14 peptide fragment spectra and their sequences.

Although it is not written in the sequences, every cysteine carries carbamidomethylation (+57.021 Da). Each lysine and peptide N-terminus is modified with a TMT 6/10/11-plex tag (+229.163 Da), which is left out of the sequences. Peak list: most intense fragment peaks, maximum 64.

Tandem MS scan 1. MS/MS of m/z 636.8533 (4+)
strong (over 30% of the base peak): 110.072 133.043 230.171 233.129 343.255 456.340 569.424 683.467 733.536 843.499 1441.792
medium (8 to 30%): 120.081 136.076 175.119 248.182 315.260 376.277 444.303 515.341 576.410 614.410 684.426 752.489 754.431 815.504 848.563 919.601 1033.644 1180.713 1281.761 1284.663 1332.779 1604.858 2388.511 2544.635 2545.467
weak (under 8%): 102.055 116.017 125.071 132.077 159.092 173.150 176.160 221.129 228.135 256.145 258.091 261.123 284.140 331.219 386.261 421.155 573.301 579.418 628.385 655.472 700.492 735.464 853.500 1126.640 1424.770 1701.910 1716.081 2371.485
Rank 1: ILLNCPYCTFNADKK
Probability: 99%
Organism: Homo sapiens
Labelled peaks: 120.081 imm F; 133.043 imm C(cam); 136.076 imm Y; 228.135 internal-LN; 230.171 intact tag; 233.129 internal-PY-CO; 258.091 internal-CP; 261.123 internal-PY; 315.260 a1; 343.255 b1; 376.277 y1; 421.155 internal-CPY; 456.340 b2; 569.424 b3; 655.472 a4; 683.467 b4; 733.536 y2; 815.504 a5; 843.499 b5; 848.563 y3; 919.601 y4; 1033.644 y5; 1180.713 y6; 1281.761 y7; 1424.770 y8-NH3; 1441.792 y8; 1604.858 y9; 1701.910 y10

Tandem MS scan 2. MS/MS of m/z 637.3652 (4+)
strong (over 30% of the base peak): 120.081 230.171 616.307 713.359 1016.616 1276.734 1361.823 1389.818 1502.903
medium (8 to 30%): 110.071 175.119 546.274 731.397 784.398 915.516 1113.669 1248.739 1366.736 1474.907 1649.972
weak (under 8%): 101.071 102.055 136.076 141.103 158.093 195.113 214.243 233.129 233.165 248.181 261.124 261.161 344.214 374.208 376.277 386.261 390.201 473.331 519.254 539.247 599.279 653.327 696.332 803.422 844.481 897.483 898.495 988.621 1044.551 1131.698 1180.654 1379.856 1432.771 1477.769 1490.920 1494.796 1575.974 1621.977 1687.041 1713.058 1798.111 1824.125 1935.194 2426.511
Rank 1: NSDLKPYIIFIAPPSQER
Probability: 99%
Organism: Homo sapiens
Labelled peaks: 101.071 imm Q; 102.055 imm E; 120.081 imm F; 136.076 imm Y; 158.093 y1-NH3; 175.119 y1; 195.113 internal-PP; 230.171 intact tag; 233.129 internal-PY-CO; 233.165 internal-IF-CO; 261.124 internal-PY; 261.161 internal-IF; 344.214 b1; 374.208 internal-PYI; 519.254 y4; 539.247 internal-PPSQE; 546.274 b3; 599.279 y5-NH3; 616.307 y5; 696.332 y6-NH3; 713.359 y6; 784.398 y7; 897.483 y8; 988.621 a5; 1016.616 b5; 1044.551 y9; 1113.669 b6; 1248.739 a7; 1276.734 b7; 1361.823 a8; 1389.818 b8; 1474.907 a9; 1502.903 b9; 1621.977 a10; 1649.972 b10

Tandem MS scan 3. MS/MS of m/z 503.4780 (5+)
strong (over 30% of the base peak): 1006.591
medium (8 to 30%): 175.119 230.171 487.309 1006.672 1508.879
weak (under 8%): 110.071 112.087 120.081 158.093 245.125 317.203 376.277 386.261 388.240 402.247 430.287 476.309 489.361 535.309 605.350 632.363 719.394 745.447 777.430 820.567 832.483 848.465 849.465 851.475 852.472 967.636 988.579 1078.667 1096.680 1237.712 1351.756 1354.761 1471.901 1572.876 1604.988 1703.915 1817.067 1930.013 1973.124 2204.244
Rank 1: SIGPPEMHKYHCELK
Probability: 90%
Organism: Homo sapiens
Labelled peaks: 110.071 imm H; 230.171 intact tag; 317.203 b1; 376.277 y1; 430.287 b2; 487.309 b3; 489.361 y2; 1572.876 y8; 1703.915 y9; 1930.013 y11

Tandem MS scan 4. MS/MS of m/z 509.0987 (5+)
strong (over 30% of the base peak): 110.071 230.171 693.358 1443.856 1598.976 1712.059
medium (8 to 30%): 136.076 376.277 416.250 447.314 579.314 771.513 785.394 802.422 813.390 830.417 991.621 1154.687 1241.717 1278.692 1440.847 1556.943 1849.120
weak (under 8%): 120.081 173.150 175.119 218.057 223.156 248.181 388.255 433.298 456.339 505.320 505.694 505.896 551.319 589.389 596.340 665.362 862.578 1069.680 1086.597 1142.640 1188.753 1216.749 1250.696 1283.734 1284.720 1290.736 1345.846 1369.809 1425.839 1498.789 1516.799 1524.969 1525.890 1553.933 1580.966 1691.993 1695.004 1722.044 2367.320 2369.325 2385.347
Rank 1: WYNHIKSYEKEK
Probability: 99%
Organism: Homo sapiens
Labelled peaks: 110.071 imm H; 136.076 imm Y; 230.171 intact tag; 376.277 y1; 388.255 a1; 416.250 b1; 505.320 y2; 505.694 prec-NH3^5+; 505.896 prec-NH3^5+ isotope; 551.319 a2; 579.314 b2; 665.362 a3; 693.358 b3; 802.422 a4; 813.390 b4-NH3; 830.417 b4; 862.578 y3; 991.621 y4; 1154.687 y5; 1241.717 y6; 1283.734 b6-NH3; 1580.966 y7-H2O; 1598.976 y7; 1712.059 y8; 1849.120 y9

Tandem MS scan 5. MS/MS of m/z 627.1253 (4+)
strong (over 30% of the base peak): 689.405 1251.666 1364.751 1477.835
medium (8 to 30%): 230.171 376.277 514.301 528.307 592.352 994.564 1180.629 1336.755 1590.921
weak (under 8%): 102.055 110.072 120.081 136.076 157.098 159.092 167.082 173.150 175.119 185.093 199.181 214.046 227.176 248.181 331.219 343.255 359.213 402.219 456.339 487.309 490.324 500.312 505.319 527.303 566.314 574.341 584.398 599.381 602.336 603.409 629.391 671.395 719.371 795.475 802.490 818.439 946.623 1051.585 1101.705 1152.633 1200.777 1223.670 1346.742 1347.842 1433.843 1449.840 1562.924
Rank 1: YKEDGEALLILLPSEK
Probability: 99%
Organism: Homo sapiens
Labelled peaks: 102.055 imm E; 136.076 imm Y; 157.098 internal-PS-CO; 167.082 internal-PS-H2O; 185.093 internal-PS; 199.181 internal-LL-CO; 227.176 internal-LL; 230.171 intact tag; 376.277 y1; 487.309 y2-H2O; 505.319 y2; 574.341 y3-H2O; 592.352 y3; 602.336 internal-KED; 671.395 y4-H2O; 689.405 y4; 802.490 y5; 994.564 b4; 1051.585 b5; 1152.633 a6; 1180.629 b6; 1223.670 a7; 1251.666 b7; 1336.755 a8; 1346.742 b8-H2O; 1364.751 b8; 1449.840 a9; 1477.835 b9; 1562.924 a10; 1590.921 b10

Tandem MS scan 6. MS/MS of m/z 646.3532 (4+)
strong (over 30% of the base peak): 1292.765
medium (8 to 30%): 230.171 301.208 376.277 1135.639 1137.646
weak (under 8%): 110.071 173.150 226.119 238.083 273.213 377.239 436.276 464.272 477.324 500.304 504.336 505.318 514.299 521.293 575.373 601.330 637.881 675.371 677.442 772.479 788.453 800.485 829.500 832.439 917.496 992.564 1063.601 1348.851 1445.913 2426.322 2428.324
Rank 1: QAASTSGPTPAASQALNPQAQK
Probability: 90%
Organism: Homo sapiens
Labelled peaks: 230.171 intact tag; 376.277 y1; 500.304 b3; 504.336 y2; 575.373 y3; 800.485 y5; 832.439 b7

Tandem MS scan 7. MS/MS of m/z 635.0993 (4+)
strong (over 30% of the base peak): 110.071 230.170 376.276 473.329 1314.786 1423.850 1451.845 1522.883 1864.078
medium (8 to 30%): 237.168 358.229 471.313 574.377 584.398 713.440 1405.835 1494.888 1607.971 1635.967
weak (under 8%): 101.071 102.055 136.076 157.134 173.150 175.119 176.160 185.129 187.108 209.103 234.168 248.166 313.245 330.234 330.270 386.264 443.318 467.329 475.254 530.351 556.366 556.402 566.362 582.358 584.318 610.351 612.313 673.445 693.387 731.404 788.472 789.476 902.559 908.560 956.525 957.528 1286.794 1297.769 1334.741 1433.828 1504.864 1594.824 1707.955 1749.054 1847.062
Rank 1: NMHLHKDMEVLSQEIVR
Probability: 90%
Organism: Homo sapiens
Labelled peaks: 101.071 imm Q; 102.055 imm E; 110.071 imm H; 175.119 y1; 230.170 intact tag; 475.254 b2; 584.318 a3; 612.313 b3; 731.404 y6; 1334.741 b7; 1594.824 b9

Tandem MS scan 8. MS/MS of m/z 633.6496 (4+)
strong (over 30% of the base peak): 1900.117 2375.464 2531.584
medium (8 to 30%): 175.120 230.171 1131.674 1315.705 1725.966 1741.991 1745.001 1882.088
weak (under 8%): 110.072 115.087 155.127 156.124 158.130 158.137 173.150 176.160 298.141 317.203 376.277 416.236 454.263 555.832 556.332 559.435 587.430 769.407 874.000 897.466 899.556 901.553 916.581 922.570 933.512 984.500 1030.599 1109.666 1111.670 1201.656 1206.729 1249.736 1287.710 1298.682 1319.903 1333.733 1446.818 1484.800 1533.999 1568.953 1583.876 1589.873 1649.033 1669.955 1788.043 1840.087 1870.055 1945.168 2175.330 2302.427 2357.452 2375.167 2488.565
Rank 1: KPAEKKPTTEEK
Probability: 90%
Organism: Homo sapiens
Labelled peaks: 230.171 intact tag; 376.277 y1; 559.435 a1; 587.430 b1; 933.512 y6; 1945.168 y11; 2531.584 prec

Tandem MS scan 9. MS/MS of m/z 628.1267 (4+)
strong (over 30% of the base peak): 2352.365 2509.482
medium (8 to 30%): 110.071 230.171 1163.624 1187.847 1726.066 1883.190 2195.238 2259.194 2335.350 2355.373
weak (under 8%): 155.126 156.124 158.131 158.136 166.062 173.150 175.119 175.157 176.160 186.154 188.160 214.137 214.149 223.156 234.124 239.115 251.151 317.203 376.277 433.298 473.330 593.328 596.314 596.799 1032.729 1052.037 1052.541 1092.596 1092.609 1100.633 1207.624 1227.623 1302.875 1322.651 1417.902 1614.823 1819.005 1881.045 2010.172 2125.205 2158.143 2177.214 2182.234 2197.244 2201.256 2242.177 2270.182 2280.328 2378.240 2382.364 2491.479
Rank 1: SSEKSDDDKKPK
Probability: 90%
Organism: Homo sapiens
Labelled peaks: 230.171 intact tag; 317.203 b1; 376.277 y1; 473.330 y2; 1092.596 b6; 1187.847 y4; 1207.624 b7; 1302.875 y5; 1322.651 b8; 1417.902 y6; 2509.482 prec

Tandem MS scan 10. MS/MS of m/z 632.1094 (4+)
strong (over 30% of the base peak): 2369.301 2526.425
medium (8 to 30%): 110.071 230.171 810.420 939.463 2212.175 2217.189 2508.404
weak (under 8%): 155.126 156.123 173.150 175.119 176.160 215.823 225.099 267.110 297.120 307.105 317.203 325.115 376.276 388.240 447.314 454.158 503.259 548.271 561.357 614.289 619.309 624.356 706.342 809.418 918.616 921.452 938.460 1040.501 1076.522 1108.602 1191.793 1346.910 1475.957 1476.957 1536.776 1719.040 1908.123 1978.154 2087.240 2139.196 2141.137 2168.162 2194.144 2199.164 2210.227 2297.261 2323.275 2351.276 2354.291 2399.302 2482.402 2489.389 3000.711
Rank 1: SACASTNEEKAKNAK
Probability: 90%
Organism: Homo sapiens
Labelled peaks: 230.171 intact tag; 317.203 b1; 376.276 y1; 388.240 b2; 447.314 y2; 548.271 b3; 561.357 y3; 619.309 b4; 706.342 b5; 918.616 y4; 1346.910 y6; 1475.957 y7; 1476.957 y7 isotope; 1536.776 b10; 1719.040 y9; 1978.154 y12

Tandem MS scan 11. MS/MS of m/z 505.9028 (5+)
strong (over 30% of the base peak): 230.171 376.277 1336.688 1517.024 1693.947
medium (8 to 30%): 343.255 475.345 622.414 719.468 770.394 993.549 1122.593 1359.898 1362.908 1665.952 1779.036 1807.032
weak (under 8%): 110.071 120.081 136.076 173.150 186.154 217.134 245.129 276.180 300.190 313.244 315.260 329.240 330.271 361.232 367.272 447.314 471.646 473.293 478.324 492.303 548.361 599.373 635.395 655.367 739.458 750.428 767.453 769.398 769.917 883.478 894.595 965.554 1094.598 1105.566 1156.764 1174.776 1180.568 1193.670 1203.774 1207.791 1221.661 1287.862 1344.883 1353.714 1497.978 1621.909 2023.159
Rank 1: HRPFPEEVDKIPFVK
Probability: 99%
Organism: Homo sapiens
Labelled peaks: 110.071 imm H; 120.081 imm F; 230.171 intact tag; 376.277 y1; 475.345 y2; 622.414 y3; 719.468 y4; 739.458 a4; 750.428 b4-NH3; 767.453 b4; 965.554 a6; 993.549 b6; 1094.598 a7; 1105.566 b7-NH3; 1122.593 b7; 1193.670 a8; 1221.661 b8; 1336.688 b9; 1665.952 a10; 1693.947 b10; 1779.036 a11; 1807.032 b11

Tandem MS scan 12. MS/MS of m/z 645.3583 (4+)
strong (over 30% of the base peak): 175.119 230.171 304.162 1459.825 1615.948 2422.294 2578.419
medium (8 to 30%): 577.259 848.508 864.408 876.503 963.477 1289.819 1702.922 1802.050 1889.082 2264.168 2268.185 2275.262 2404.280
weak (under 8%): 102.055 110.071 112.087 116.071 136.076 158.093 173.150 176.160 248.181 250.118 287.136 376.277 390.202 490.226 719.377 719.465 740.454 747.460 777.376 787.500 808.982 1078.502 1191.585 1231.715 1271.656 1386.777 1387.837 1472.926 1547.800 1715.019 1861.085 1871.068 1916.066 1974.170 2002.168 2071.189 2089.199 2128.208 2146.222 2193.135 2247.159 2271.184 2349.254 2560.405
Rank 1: CKEPGKLDVSSLSGEER
Probability: 99%
Organism: Homo sapiens
Labelled peaks: 102.055 imm E; 112.087 imm R-NH3; 158.093 y1-NH3; 175.119 y1; 230.171 intact tag; 287.136 y2-NH3; 304.162 y2; 390.202 b1; 490.226 y4; 577.259 y5; 719.465 a2; 740.454 internal-PGKLD; 747.460 b2; 777.376 y7; 848.508 a3; 864.408 y8; 876.503 b3; 963.477 y9; 1078.502 y10; 1191.585 y11; 1387.837 b6; 1615.948 b8; 1702.922 y14; 1715.019 b9; 1802.050 b10; 1861.085 a11; 1871.068 b11-H2O; 1889.082 b11; 1974.170 a12; 2002.168 b12; 2071.189 b13-H2O; 2089.199 b13; 2128.208 b14-H2O; 2146.222 b14; 2275.262 b15; 2578.419 prec

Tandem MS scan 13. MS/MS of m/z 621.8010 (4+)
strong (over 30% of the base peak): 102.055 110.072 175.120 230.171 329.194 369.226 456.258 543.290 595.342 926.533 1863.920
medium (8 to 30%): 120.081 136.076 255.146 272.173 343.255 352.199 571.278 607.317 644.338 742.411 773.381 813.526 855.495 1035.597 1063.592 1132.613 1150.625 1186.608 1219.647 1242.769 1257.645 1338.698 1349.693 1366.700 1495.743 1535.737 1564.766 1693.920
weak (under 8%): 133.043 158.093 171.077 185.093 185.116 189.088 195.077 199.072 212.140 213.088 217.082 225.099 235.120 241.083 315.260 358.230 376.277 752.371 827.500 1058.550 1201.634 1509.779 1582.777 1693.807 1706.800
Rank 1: LHDFLAHSSEESEETSSPPR
Probability: 99%
Organism: Homo sapiens
Labelled peaks: 102.055 imm E; 110.072 imm H; 120.081 imm F; 158.093 y1-NH3; 171.077 internal-TS-H2O; 175.120 y1; 185.093 internal-SP; 185.116 y3^2+; 189.088 internal-TS; 199.072 internal-SE-H2O; 217.082 internal-SE; 225.099 internal-HS; 230.171 intact tag; 255.146 y2-NH3; 272.173 y2; 315.260 a1; 343.255 b1; 352.199 y3-NH3; 369.226 y3; 456.258 y4; 543.290 y5; 571.278 b13^3+; 595.342 b3; 644.338 y6; 742.411 b4; 773.381 y7; 827.500 a5; 855.495 b5; 926.533 b6; 1035.597 a7; 1063.592 b7; 1132.613 b8-H2O; 1150.625 b8; 1219.647 b9-H2O; 1338.698 a10; 1366.700 b10; 1495.743 b11; 1564.766 b12-H2O; 1582.777 b12; 1693.807 b13-H2O

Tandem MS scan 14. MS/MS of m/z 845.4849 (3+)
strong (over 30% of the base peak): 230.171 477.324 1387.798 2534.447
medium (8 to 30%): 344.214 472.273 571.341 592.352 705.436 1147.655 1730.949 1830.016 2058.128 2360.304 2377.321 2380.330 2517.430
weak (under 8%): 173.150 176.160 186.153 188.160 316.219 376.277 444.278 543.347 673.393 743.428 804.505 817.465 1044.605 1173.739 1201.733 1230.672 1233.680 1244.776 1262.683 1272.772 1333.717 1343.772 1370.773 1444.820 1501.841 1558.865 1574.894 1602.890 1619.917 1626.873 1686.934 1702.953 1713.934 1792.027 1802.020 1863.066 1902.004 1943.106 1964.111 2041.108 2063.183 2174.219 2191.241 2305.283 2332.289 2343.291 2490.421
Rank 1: NQVTATKADGGTQVIDTK
Probability: 99%
Organism: Homo sapiens
Labelled peaks: 230.171 intact tag; 316.219 a1; 344.214 b1; 376.277 y1; 444.278 a2; 472.273 b2; 477.324 y2; 543.347 a3; 571.341 b3; 592.352 y3; 705.436 y4; 743.428 b5; 804.505 y5; 1147.655 y9; 1173.739 a7; 1201.733 b7; 1244.776 a8; 1262.683 y10; 1272.772 b8; 1333.717 y11; 1370.773 b9-NH3; 1387.798 b9; 1444.820 b10; 1501.841 b11; 1574.894 a12; 1602.890 b12; 1702.953 a13; 1713.934 b13-NH3; 1730.949 b13; 1792.027 y13; 1802.020 a14; 1830.016 b14; 1863.066 y14; 1943.106 b15; 1964.111 y15; 2041.108 b16-NH3; 2058.128 b16; 2063.183 y16; 2174.219 y17-NH3; 2191.241 y17; 2534.447 prec

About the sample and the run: The sample originates from Homo sapiens. Proteins were subjected to digestion with trypsin. The peptides were measured on Q Exactive HF-X. Where isotope peaks gave a fragment's charge, it was converted to its singly charged m/z.